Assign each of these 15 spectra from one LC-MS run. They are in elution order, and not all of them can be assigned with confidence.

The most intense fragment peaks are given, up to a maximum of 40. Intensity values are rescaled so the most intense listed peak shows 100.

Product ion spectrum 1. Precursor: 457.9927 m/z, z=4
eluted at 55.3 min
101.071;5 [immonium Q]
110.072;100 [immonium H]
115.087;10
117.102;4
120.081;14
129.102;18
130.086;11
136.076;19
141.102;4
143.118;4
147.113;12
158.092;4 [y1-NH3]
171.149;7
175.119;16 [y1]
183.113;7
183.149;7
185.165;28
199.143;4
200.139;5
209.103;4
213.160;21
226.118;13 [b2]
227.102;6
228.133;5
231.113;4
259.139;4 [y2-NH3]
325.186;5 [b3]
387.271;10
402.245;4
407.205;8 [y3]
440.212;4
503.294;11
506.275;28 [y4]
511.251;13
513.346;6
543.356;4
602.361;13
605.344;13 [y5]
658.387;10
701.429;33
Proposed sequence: PQVQIHASPEHVVMTR, strong
Elemental formula: C79H129N25O23S; Bonds covered: 6 of 15; Taxon: Bos taurus; Specificity: one end was not made by the enzyme; Order not shown by the fragments: P1-Q2, Q4-H11, M14-T15

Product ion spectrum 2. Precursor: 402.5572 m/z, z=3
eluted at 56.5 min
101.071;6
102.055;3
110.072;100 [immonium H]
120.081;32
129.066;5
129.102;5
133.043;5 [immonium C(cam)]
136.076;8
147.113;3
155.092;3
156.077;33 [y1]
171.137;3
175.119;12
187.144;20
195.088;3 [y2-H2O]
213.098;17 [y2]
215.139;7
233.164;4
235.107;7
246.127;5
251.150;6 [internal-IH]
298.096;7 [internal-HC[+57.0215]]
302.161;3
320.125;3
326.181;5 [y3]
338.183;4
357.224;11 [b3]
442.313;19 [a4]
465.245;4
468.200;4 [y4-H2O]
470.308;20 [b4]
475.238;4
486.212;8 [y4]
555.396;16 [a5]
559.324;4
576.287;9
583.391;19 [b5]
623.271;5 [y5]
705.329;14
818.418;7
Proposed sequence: RLSIIHC[+57.0215]LGH, very strong
Elemental formula: C52H88N18O13S; Bonds covered: 7 of 9; Specificity: one end was not made by the enzyme; Order not shown by the fragments: R1-S3

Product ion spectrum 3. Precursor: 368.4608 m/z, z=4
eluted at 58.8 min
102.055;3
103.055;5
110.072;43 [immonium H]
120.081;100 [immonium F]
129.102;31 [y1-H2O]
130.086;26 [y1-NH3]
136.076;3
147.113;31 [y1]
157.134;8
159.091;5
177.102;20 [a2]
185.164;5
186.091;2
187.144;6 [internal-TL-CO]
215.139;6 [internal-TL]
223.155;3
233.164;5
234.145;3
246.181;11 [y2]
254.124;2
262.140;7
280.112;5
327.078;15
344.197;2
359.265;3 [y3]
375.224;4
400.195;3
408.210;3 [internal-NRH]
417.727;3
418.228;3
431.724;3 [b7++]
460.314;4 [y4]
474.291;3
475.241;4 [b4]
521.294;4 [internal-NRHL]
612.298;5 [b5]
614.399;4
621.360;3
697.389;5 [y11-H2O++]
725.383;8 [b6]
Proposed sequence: GFNRHLHFTLVK at M+2, very strong
Elemental formula: C69H105N21O15; Bonds covered: 8 of 11; Taxon: Mus musculus; Order not shown by the fragments: G1-R4

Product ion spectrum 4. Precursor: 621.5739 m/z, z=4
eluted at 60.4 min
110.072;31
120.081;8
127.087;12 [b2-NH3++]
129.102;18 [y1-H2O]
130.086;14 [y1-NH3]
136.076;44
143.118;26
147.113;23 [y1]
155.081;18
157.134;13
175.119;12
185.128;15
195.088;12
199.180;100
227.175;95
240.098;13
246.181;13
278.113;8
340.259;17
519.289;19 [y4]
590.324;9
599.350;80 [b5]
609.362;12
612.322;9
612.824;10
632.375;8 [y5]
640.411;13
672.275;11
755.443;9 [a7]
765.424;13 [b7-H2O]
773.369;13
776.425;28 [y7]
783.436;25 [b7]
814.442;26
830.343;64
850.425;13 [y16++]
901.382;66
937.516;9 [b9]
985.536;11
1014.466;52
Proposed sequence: LRTLDPSPGPPQSC[+57.0215]TVGSLSERK at M+1, strong
Elemental formula: C104H176N32O36S; Bonds covered: 7 of 22; Taxon: Mus musculus; Order not shown by the fragments: L1-D5, P6-S7, P8-G9, P10-V16, G17-S18, S20-R22

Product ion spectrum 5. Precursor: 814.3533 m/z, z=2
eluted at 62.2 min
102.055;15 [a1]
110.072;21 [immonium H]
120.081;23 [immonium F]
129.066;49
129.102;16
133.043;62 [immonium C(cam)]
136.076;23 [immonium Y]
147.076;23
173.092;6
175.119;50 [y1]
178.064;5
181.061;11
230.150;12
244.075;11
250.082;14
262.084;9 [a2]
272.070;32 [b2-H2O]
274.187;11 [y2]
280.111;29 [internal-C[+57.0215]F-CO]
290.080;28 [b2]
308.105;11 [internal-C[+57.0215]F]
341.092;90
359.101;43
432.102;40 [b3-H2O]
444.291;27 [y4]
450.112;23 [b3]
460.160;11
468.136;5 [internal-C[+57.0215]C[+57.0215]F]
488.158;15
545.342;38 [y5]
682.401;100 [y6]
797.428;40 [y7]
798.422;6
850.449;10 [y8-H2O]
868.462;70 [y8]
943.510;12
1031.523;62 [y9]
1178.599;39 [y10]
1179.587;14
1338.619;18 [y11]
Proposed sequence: EC[+57.0215]C[+57.0215]FYADHTGLVR, weak; EC[+57.0215]C[+57.0215]FYADHTGIVR, weak
The sequence fits with Ile and with Leu.

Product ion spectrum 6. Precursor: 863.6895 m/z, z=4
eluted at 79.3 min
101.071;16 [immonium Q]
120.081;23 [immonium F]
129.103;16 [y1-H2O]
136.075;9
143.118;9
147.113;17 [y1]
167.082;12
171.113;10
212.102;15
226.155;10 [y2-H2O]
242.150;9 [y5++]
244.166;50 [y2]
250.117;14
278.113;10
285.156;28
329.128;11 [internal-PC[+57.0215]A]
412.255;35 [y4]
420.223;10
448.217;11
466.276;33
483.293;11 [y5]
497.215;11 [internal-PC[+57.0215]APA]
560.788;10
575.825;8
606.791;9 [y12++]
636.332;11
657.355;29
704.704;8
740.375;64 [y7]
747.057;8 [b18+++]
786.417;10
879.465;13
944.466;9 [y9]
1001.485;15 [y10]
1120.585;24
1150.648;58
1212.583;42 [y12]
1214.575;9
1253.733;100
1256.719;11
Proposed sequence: REFKPRPREPFELGELEQPNGGFPC[+57.0215]APAPK at M+1, moderate; REFKPRPREPFELGELEQ[+0.9840]PNGGFPC[+57.0215]APAPK, very weak
A deamidated peptide is hard to tell from a heavier isotope of the unmodified one.
Taxon: Mus musculus

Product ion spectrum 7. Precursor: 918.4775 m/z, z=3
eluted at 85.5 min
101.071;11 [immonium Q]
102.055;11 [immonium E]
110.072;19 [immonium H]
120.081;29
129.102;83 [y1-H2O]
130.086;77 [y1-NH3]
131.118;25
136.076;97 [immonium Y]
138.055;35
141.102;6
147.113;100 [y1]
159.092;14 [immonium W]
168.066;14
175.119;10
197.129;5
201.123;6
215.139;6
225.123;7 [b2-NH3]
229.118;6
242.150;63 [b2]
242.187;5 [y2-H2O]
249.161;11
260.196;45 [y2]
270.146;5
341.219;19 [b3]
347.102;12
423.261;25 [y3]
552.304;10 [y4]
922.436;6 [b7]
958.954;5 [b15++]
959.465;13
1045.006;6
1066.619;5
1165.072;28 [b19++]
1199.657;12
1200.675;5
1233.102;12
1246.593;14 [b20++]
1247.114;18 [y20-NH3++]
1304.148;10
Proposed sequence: IQVWHEEHRGMLREDAVLEYLK at M+2, strong
Elemental formula: C123H191N35O35S; Bonds covered: 8 of 21; Order not shown by the fragments: I1-Q2, W4-E7, H8-D15, A16-L18

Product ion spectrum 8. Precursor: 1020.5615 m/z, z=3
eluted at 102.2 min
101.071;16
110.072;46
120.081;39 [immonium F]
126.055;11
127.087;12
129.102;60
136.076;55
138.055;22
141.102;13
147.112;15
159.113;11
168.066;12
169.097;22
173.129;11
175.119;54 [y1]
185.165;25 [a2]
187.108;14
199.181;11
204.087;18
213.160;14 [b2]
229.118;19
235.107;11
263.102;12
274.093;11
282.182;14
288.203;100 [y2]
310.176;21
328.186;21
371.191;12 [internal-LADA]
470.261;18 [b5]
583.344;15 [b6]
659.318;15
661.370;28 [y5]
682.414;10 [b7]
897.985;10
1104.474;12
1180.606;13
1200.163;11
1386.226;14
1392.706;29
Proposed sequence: VLADALVVGPSSRPPPGLSLREGEPFELR at M+1, strong
Elemental formula: C137H224N38O41; Bonds covered: 7 of 28; Taxon: Mus musculus; Order not shown by the fragments: V1-L2, A3-A5, V8-E24, P25-E27

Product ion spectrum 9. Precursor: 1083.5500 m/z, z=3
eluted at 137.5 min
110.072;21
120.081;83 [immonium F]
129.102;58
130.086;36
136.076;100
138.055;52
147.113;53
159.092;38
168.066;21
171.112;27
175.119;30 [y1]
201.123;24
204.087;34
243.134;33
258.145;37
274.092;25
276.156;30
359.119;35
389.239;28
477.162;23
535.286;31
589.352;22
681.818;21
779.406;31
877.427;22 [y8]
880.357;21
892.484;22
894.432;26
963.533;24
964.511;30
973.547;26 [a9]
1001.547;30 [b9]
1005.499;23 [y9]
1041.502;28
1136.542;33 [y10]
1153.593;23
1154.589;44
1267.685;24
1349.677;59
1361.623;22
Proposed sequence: ERASFITPVPGGVGPMTVAMLMQSTVESAQR at M+1, weak

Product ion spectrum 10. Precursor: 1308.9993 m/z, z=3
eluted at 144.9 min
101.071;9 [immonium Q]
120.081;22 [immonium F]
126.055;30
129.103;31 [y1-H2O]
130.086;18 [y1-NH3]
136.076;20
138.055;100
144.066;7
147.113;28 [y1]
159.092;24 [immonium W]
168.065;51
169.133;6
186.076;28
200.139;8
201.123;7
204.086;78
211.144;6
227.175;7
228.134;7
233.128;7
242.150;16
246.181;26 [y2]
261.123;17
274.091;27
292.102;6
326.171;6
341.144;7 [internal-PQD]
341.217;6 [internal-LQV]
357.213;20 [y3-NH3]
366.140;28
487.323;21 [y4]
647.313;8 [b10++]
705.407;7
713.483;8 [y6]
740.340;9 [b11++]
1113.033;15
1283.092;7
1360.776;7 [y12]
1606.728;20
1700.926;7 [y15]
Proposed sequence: RRWVTFC[+57.0215]SAEWPTFGVGWPQDGTFNLDIILQVK at M+1, moderate; RRWVTFC[+57.0215]SAEWPTFGVGWPQ[+0.9840]DGTFNLDIILQVK, very weak
A deamidated peptide is hard to tell from a heavier isotope of the unmodified one.

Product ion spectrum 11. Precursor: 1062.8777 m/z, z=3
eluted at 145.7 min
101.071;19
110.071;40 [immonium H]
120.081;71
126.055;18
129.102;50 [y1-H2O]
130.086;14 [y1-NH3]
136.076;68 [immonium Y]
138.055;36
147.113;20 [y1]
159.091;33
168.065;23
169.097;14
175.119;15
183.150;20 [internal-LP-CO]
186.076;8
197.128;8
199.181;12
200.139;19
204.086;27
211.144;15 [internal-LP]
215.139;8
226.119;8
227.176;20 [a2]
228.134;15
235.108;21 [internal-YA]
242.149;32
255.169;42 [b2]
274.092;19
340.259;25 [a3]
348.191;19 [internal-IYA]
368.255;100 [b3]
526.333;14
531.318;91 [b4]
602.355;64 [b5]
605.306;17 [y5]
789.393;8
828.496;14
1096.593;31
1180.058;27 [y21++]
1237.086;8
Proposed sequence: [+27.9949]-LLIYAILPDGEVVGDSARYEIEHC[+57.0215]LANK, weak

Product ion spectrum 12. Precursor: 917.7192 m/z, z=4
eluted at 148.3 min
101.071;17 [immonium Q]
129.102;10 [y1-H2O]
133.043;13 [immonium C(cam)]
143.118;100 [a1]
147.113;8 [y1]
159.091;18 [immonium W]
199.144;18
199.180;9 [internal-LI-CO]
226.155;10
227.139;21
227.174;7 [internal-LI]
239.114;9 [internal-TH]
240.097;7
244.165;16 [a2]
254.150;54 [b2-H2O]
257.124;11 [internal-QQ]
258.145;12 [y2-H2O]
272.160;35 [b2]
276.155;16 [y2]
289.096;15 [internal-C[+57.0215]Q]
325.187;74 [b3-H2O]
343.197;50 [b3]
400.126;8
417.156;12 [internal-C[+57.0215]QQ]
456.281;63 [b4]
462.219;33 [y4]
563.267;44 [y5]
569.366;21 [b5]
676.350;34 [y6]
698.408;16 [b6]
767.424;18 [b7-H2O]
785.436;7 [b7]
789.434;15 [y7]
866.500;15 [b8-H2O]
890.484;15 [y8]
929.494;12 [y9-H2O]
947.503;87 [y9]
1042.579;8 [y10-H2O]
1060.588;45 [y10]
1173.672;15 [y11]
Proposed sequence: [+57.0215]-LTALIESVLTTHQPTWDDC[+57.0215]QQLLGTLLTGEEK, moderate

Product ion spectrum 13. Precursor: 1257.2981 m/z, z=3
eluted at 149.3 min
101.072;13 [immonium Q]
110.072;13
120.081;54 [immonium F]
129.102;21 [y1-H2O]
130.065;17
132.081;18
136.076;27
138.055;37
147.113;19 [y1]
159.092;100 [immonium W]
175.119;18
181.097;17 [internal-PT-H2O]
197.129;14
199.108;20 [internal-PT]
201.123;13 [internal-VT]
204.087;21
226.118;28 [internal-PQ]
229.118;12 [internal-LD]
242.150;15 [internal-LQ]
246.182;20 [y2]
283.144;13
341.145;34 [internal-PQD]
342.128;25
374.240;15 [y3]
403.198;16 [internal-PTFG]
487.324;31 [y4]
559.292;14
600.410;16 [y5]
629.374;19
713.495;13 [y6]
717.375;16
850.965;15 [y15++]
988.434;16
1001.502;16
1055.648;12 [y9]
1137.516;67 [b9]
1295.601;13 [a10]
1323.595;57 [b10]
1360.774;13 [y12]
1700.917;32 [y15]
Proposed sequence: RWVTFC[+57.0215]SAEWPTFGVGWPQDGTFNLDIILQVK at M+2, strong
Elemental formula: C177H255N43O47S; Bonds covered: 11 of 31; Order not shown by the fragments: R1-E9, P11-W17, P18-D20, G21-F23, N24-D26

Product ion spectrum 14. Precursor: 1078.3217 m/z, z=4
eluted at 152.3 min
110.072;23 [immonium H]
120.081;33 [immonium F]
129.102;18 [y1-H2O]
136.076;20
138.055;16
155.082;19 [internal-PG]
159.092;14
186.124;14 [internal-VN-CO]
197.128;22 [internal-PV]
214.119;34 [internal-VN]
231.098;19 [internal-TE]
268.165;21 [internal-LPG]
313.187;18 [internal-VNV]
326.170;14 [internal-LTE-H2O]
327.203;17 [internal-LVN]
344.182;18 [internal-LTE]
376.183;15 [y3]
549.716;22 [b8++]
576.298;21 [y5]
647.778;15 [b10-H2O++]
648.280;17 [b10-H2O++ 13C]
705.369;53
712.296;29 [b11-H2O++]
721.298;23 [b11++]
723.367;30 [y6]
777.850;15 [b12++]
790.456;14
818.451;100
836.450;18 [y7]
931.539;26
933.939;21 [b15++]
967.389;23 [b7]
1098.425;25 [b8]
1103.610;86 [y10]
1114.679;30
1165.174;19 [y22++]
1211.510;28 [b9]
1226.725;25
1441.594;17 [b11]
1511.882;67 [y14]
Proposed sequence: TRQC[+57.0215]C[+57.0215]FNMLTELVNVLPGALTQHIPVLVPGIIFSLNDK at M+2, strong
Elemental formula: C193H315N51O54S3; Bonds covered: 13 of 37; Order not shown by the fragments: T1-N7, T10-E11, V13-V15, P17-I24, P25-V28, P29-I31, S34-L35, N36-K38

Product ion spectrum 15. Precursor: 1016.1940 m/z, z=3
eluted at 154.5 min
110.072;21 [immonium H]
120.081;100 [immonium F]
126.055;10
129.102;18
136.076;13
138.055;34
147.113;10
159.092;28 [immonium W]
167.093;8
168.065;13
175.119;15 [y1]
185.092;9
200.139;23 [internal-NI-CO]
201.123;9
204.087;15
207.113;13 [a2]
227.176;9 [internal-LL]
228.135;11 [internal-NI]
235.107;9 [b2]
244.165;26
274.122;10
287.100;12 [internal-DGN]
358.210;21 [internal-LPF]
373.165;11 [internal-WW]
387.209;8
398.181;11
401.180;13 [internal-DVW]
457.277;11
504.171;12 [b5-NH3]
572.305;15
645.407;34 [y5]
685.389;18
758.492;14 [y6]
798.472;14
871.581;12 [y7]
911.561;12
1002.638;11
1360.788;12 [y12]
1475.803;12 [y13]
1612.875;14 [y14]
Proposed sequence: FSDGNIDVWWIVHDGGMLMLLPFLLR at M+2, strong
Elemental formula: C144H214N34O35S2; Bonds covered: 8 of 25; Taxon: Mus musculus; Order not shown by the fragments: F1-S2, D3-V12, G15-M19, P22-L25

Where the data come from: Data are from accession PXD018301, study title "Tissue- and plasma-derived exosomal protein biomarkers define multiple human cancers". The study's record names Homo sapiens and Mus musculus. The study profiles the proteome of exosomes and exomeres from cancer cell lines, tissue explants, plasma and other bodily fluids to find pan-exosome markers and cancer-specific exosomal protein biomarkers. Sample details: strain: Pan02 (pancreatic cancer cell line); material: exosomes from cell culture supernatant; extract: sequential ultracentrifugation, tryptic digest. Proteins were cut into peptides with trypsin. Peptides were fragmented with HCD.